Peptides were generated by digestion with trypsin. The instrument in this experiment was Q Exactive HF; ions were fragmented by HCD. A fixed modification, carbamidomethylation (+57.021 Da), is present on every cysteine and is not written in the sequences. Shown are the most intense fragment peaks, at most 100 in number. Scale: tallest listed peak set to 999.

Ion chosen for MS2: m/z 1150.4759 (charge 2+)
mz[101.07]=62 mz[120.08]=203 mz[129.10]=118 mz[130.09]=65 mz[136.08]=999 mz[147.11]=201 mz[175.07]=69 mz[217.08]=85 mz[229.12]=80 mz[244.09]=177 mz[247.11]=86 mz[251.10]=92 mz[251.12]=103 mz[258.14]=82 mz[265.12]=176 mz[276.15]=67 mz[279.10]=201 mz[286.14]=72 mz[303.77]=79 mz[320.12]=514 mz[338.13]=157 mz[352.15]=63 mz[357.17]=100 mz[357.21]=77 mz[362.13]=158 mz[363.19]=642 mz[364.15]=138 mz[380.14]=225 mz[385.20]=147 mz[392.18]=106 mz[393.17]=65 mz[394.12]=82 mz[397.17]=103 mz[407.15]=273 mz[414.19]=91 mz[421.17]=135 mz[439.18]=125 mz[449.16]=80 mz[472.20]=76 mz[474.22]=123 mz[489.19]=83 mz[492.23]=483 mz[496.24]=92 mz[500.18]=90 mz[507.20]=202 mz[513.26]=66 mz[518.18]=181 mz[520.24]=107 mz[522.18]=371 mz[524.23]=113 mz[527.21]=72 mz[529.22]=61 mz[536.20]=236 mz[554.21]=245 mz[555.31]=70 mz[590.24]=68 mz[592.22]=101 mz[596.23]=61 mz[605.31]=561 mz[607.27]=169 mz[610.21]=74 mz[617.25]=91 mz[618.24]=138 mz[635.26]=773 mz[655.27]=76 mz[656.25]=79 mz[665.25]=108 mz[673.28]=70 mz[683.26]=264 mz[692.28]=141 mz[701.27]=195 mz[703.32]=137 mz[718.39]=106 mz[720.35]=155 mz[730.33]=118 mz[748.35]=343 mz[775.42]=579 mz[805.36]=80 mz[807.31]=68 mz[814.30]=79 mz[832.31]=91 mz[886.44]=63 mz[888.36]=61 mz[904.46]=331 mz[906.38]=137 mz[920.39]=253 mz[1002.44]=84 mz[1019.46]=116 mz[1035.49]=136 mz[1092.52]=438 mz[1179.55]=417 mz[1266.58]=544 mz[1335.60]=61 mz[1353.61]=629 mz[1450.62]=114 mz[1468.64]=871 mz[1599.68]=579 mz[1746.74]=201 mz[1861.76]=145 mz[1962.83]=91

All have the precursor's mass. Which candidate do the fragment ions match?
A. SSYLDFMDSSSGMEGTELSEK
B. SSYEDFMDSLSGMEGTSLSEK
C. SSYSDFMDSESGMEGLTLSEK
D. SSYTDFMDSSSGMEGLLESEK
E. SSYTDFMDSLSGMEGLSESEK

D
b and y ions with a match: 7 for A, 6 for B, 6 for C, 24 for D and 17 for E.

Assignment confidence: 99%
Ion assignments: {"120.08": "imm(F)", "129.10": "y1-H2O", "130.09": "y1-NH3", "136.08": "imm(Y)", "147.11": "y1", "175.07": "b2", "217.08": "int(TD)", "247.11": "int(YT-H2O)", "251.10": "int(SY)", "258.14": "y2-H2O", "265.12": "int(YT)", "276.15": "y2", "320.12": "b3-H2O", "338.13": "b3", "352.15": "int(SYT)", "362.13": "int(YTD-H2O)", "363.19": "y3", "364.15": "int(TDF)", "380.14": "int(YTD)", "421.17": "b4-H2O", "439.18": "b4", "474.22": "y4-H2O", "492.23": "y4", "527.21": "int(YTDF)", "536.20": "b5-H2O", "554.21": "b5", "605.31": "y5", "673.28": "a6", "683.26": "b6-H2O", "701.27": "b6", "718.39": "y6", "775.42": "y7", "814.30": "b7-H2O", "832.31": "b7", "886.44": "y8-H2O", "904.46": "y8", "1035.49": "y9", "1092.52": "y10", "1179.55": "y11", "1266.58": "y12", "1335.60": "y13-H2O", "1353.61": "y13", "1450.62": "y14-H2O", "1468.64": "y14", "1599.68": "y15", "1746.74": "y16", "1861.76": "y17", "1962.83": "y18"}